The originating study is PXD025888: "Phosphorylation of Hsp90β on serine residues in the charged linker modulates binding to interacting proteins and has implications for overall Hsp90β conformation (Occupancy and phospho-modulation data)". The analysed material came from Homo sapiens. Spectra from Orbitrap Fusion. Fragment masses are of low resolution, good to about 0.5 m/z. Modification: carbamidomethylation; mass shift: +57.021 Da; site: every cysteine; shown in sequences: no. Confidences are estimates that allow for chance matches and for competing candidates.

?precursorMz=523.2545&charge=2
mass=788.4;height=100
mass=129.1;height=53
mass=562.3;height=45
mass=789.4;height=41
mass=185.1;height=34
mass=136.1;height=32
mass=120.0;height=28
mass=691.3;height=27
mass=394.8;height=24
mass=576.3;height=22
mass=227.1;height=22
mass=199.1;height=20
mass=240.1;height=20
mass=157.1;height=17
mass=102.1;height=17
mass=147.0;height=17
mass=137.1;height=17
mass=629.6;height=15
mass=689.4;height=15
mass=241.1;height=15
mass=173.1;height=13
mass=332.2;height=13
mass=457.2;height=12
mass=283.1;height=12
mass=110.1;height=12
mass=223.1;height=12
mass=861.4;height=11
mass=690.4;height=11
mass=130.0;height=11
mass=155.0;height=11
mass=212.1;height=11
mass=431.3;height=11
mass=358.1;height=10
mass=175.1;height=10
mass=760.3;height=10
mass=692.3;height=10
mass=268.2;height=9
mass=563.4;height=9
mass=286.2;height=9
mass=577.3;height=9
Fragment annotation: y1 +R[+10.0083] (185.1) | y2 +F (332.2) | y3 +V (431.3) | y4 +M (562.3) | y5 +E (691.3) | y6 +P (788.4) | y6++ (394.8) | b7 (861.4) | b2-H2O (240.1) | a1 (102.1) | F immonium (120.0) | y4 13C (563.4) | y5 13C (692.3) | y6 13C (789.4)
Proposed sequence: EQPEMVFR[+10.0083] (0.99)
Elemental formula: C39[13C]6H70N8[15N]4O14S; Theoretical neutral mass: 1044.4938 Da; Matched intensity: 49%; Residues whose order the peaks leave open: E1-Q2